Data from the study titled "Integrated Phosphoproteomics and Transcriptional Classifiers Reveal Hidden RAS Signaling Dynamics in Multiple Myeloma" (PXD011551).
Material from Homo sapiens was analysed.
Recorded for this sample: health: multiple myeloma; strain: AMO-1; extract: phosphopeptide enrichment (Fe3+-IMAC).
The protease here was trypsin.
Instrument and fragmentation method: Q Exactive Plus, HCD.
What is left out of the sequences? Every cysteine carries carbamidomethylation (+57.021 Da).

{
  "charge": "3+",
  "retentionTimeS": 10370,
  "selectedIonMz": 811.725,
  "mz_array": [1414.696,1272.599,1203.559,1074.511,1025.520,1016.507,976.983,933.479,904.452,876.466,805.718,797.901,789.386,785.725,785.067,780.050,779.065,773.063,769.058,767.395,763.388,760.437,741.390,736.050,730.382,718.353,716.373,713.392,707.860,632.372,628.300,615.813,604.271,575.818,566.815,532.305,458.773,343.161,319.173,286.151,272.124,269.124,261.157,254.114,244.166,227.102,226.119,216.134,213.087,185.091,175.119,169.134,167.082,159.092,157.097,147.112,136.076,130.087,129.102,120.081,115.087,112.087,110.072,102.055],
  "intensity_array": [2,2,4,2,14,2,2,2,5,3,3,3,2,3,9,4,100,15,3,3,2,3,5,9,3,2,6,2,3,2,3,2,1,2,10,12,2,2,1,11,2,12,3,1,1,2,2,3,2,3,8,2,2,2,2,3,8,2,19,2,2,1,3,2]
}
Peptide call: ERPSSAIYPSDS[+79.9663]FRQSLLGSR (confidence 95%)
Explained intensity: 66% | Cleavages seen: 11 of 20 | Organism: Homo sapiens | Precursor neutral mass: 2432.153 Da
Annotated peaks:
| m/z | ion |
|---|---|
| 102.055 | a1 |
| 112.087 | imm R-NH3 |
| 120.081 | imm F |
| 136.076 | imm Y |
| 157.097 | int(PS-CO) |
| 167.082 | int(PS-H2O) |
| 175.119 | y1 |
| 185.091 | int(PS) |
| 254.114 | int(PSS-H2O) |
| 269.124 | b2-NH3 |
| 272.124 | int(PSS) |
| 286.151 | b2 |
| 319.173 | y3 |
| 343.161 | int(PSSA) |
| 458.773 | y8++ |
| 532.305 | y9++ |
| 566.815 | y10-H3PO4++ |
| 628.300 | b6 |
| 632.372 | y6 |
| 713.392 | a7 |
| 716.373 | y13-H3PO4++ |
| 741.390 | b7 |
| 760.437 | y7 |
| 779.065 | parent-H3PO4+++ |
| 797.901 | y14-H3PO4++ |
| 805.718 | parent-H2O+++ |
| 904.452 | b8 |
| 933.479 | y17-H3PO4++ |
| 1025.520 | y19-H3PO4++ |
| 1074.511 | y19++ |
| 1203.559 | b11 |